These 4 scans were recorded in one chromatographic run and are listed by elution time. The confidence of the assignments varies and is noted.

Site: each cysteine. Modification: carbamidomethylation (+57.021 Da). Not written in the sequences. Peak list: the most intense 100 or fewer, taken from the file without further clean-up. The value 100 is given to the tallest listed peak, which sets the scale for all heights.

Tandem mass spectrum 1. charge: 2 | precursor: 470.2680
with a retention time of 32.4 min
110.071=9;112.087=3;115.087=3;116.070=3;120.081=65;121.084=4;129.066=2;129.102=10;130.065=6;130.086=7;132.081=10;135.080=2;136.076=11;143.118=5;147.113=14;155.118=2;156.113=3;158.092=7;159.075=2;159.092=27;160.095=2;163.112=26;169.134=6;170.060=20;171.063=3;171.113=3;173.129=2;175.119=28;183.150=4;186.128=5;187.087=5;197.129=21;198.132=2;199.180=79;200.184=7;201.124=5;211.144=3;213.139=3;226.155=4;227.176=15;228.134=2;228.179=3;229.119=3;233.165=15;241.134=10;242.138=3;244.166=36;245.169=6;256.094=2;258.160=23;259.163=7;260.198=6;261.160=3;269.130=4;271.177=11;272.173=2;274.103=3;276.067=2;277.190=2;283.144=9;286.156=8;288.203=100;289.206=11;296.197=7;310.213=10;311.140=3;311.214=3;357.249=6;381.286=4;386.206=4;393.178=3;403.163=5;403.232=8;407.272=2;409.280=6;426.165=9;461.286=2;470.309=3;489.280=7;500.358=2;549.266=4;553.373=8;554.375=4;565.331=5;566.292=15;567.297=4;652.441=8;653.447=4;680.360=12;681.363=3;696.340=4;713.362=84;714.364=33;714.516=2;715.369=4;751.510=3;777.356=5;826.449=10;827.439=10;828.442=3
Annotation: 112.09 is Imm-R-NH3 | 120.08 is Imm-F | 121.08 is Imm-F isotope | 136.08 is Imm-Y | 158.09 is y1-NH3 | 175.12 is y1 | 199.18 is a2 | 200.18 is a2 isotope | 201.12 is internal DL-CO | 227.18 is b2 | 228.18 is b2 isotope | 229.12 is internal DL | 233.17 is internal IF-CO | 261.16 is internal IF | 271.18 is y2-NH3 | 283.14 is internal FY-CO | 288.20 is y2 | 289.21 is y2 isotope | 311.14 is internal FY | 386.21 is y3-NH3 | 403.23 is y3 | 426.17 is internal FYD | 549.27 is y4-NH3 | 566.29 is y4 | 567.30 is y4 isotope | 696.34 is y5-NH3 | 713.36 is y5 | 714.36 is y5 isotope | 715.37 is y5 2nd isotope | 826.45 is y6
Proposed peptide: LIFYDLR, 95%
Mods: none; Matched intensity: 55%; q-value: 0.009
Probable second peptide in the scan: WVVPVLPK (2+, m/z 469.30): 147.11 is y1 | 244.17 is y2 | 286.16 is b2 | 357.25 is y3 | 553.37 is y5 | 652.44 is y6 | 751.51 is y7

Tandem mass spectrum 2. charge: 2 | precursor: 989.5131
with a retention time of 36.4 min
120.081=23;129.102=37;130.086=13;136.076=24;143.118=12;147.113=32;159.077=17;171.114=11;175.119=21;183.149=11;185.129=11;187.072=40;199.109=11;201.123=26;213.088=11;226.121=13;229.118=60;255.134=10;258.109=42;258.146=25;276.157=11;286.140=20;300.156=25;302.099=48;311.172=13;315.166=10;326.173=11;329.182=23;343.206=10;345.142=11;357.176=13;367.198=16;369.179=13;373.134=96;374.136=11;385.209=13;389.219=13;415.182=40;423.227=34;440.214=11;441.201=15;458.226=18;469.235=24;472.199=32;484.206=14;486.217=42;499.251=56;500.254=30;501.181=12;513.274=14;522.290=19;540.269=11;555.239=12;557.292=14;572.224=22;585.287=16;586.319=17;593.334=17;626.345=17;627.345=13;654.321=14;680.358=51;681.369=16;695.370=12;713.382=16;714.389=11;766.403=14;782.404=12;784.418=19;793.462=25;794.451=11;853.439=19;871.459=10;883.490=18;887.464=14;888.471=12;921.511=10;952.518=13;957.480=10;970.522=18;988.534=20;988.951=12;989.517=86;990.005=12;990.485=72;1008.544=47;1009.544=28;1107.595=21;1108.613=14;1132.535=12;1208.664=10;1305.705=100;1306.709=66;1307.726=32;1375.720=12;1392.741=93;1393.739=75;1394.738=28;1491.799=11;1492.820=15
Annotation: 120.08 is Imm-F | 129.10 is y1-H2O | 130.09 is y1-NH3 | 147.11 is y1 | 201.12 is a2 | 229.12 is b2 | 258.11 is internal ADA | 258.15 is y2-H2O | 276.16 is y2 | 286.14 is internal DAV | 300.16 is b3 | 302.10 is internal DAD | 311.17 is internal SQL-H2O | 329.18 is internal SQL | 357.18 is internal ADAV | 373.13 is internal DADA | 374.14 is internal DADA isotope | 385.21 is internal VSPT | 415.18 is b4 | 423.23 is y3 | 458.23 is a5 | 486.22 is b5 | 522.29 is y4 | 557.29 is a6 | 585.29 is b6 | 593.33 is y5 | 654.32 is b7-H2O | 680.36 is y6 | 921.51 is y8 | 1008.54 is y9 | 1009.54 is y9 isotope | 1107.60 is y10 | 1208.66 is y11 | 1305.71 is y12 | 1306.71 is y12 isotope | 1375.72 is y13-NH3 | 1392.74 is y13 | 1393.74 is y13 isotope | 1394.74 is y13 2nd isotope | 1491.80 is y14
Proposed peptide: LDADAVSPTVSQLSAVFEK via the M+1 peak, 90%
Mods: none; Matched intensity: 54%
Probable second peptide in the scan: VNTFSALLLEPYKPPSAQ (2+, m/z 988.03): 315.17 is b3 | 499.25 is y5 | 627.35 is y6 | 887.46 is y8

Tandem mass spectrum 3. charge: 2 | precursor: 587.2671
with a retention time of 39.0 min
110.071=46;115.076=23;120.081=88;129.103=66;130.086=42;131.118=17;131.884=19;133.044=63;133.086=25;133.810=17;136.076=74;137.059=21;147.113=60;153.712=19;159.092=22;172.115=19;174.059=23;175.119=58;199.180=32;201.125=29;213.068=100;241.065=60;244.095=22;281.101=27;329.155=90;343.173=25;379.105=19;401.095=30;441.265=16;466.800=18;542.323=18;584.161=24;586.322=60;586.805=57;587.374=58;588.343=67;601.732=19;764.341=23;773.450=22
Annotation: none made
Proposed peptide: no peptide assigned

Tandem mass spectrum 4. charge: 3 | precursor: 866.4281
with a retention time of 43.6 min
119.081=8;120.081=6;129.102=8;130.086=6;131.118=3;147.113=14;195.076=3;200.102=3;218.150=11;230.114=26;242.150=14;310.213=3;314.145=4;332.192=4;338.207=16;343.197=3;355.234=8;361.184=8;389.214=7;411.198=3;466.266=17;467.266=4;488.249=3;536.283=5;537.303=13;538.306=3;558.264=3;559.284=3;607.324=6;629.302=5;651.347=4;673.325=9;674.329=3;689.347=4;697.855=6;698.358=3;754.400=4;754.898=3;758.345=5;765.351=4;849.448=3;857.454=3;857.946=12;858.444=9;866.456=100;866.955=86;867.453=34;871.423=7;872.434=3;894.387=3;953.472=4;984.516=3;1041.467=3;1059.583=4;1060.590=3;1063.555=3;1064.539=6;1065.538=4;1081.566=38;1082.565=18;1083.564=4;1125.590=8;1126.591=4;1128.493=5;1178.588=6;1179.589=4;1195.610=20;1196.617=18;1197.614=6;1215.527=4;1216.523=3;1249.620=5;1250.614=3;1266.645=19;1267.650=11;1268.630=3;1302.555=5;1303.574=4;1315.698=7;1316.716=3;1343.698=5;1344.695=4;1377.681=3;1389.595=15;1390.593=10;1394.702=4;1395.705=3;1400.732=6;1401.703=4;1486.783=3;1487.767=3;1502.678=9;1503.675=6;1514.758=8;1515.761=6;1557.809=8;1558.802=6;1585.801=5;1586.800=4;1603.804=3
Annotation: none made
Proposed peptide: no reliable match

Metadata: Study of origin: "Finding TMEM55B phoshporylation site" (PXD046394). The sample derives from Homo sapiens. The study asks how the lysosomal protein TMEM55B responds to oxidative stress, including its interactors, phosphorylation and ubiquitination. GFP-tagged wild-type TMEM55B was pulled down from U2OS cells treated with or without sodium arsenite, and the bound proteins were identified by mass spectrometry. Conditions of this sample: strain: U2OS; material: cells; genotype: TMEM55B wild type-GFP expression (adenovirus); treatment: sodium arsenite; dose: 300 µM; time: 2 h; extract: GFP pull-down, gel band, chymotrypsin digest. Peptides were fragmented with HCD and the spectra were recorded on Orbitrap Fusion Lumos.